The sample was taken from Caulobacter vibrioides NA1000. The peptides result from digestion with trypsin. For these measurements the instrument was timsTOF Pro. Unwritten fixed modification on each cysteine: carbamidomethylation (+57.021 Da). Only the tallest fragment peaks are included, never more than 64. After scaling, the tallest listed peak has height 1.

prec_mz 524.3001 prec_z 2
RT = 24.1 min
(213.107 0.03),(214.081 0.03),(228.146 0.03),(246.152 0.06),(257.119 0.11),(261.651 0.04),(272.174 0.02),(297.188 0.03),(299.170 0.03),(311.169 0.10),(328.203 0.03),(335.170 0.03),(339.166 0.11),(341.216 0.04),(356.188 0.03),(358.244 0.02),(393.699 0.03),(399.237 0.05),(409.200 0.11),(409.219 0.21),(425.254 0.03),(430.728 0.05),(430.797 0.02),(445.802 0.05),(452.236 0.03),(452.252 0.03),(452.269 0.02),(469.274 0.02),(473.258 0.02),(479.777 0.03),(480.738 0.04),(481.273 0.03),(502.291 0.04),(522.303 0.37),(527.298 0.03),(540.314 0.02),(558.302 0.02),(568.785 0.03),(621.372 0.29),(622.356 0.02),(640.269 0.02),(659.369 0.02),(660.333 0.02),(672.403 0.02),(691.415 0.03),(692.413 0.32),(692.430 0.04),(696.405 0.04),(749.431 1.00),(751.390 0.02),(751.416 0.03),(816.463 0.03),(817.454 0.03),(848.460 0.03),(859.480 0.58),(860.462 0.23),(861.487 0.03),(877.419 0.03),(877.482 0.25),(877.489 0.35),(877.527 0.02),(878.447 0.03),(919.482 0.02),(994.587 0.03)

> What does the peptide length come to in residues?
It has 10 residues.

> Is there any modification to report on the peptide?
No modification to report.

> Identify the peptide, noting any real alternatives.
- AVQGAVLYAR, 0.99

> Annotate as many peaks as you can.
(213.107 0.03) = n/a,(214.081 0.03) = n/a,(228.146 0.03) = y2-H2O,(246.152 0.06) = n/a,(257.119 0.11) = n/a,(261.651 0.04) = n/a,(272.174 0.02) = n/a,(297.188 0.03) = n/a,(299.170 0.03) = b3,(311.169 0.10) = n/a,(328.203 0.03) = n/a,(335.170 0.03) = n/a,(339.166 0.11) = b4-NH3,(341.216 0.04) = internal-GAVL,(356.188 0.03) = b4,(358.244 0.02) = n/a,(393.699 0.03) = n/a,(399.237 0.05) = n/a,(409.200 0.11) = n/a,(409.219 0.21) = y3,(425.254 0.03) = n/a,(430.728 0.05) = n/a,(430.797 0.02) = n/a,(445.802 0.05) = n/a,(452.236 0.03) = n/a,(452.252 0.03) = n/a,(452.269 0.02) = n/a,(469.274 0.02) = n/a,(473.258 0.02) = n/a,(479.777 0.03) = n/a,(480.738 0.04) = n/a,(481.273 0.03) = n/a,(502.291 0.04) = n/a,(522.303 0.37) = y4,(527.298 0.03) = n/a,(540.314 0.02) = n/a,(558.302 0.02) = n/a,(568.785 0.03) = n/a,(621.372 0.29) = y5,(622.356 0.02) = b7-NH3,(640.269 0.02) = n/a,(659.369 0.02) = n/a,(660.333 0.02) = n/a,(672.403 0.02) = n/a,(691.415 0.03) = n/a,(692.413 0.32) = y6,(692.430 0.04) = n/a,(696.405 0.04) = n/a,(749.431 1.00) = y7,(751.390 0.02) = n/a,(751.416 0.03) = n/a,(816.463 0.03) = n/a,(817.454 0.03) = n/a,(848.460 0.03) = n/a,(859.480 0.58) = n/a,(860.462 0.23) = y8-NH3,(861.487 0.03) = n/a,(877.419 0.03) = n/a,(877.482 0.25) = n/a,(877.489 0.35) = y8,(877.527 0.02) = n/a,(878.447 0.03) = n/a,(919.482 0.02) = n/a,(994.587 0.03) = n/a

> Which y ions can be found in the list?
y3, y4, y5, y6, y7 and y8.

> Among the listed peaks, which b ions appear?
b3 and b4.

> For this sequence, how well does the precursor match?
Against the calculated m/z of 524.3009, the error is -1.6 ppm.

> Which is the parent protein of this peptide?
Chromosome partition protein Smc (smc, B8GZ28), residues 227 to 236.